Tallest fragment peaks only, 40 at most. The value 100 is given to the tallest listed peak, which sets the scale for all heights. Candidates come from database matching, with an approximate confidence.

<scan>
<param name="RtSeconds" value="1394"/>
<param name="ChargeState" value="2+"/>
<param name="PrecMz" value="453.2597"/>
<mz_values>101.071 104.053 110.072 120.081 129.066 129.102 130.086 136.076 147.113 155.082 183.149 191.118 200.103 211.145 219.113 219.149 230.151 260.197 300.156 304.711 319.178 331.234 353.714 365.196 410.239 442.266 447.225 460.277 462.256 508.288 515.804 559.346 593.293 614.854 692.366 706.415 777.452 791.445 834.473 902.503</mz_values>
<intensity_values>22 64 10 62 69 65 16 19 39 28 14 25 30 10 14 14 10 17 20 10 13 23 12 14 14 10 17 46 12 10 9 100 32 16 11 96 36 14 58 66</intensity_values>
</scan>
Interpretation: AGAFVEALK
Confidence: 99%
Modified residues: none
Theoretical neutral mass: 904.5018 Da
Precursor mass error: +3.3 ppm
Cleavages seen: 8 of 8
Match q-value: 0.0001
Taxon: Methanococcus maripaludis
Neutral mass: 904.505 Da
Order not shown by the fragments: none
Ion assignments:
mz,ion
147.113,y(1)
260.197,y(2)
331.234,y(3)
460.277,y(4)
559.346,y(5)
706.415,y(6)
353.714,y(6)++
777.452,y(7)
834.473,y(8)
129.066,b(2)
200.103,b(3)
129.102,y(1)-H2O
130.086,y(1)-NH3
442.266,y(4)-H2O
101.071,a(2)
191.118,internal AF-CO
219.113,internal AF
300.156,internal VEA
447.225,internal AFVE
120.081,immonium F

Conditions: Species listed for the study: Nitratidesulfovibrio vulgaris str. Hildenborough and Methanococcus maripaludis S2. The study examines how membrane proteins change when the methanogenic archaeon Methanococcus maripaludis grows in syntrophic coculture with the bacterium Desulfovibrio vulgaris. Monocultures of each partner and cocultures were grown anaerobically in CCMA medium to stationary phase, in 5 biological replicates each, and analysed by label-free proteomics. Conditions of this sample: treatment: monoculture; material: whole cells; medium: CCMA medium, anaerobic, 37 °C; time: stationary phase. The peptides result from digestion with trypsin. Data were collected with HCD fragmentation on Orbitrap Exploris 480.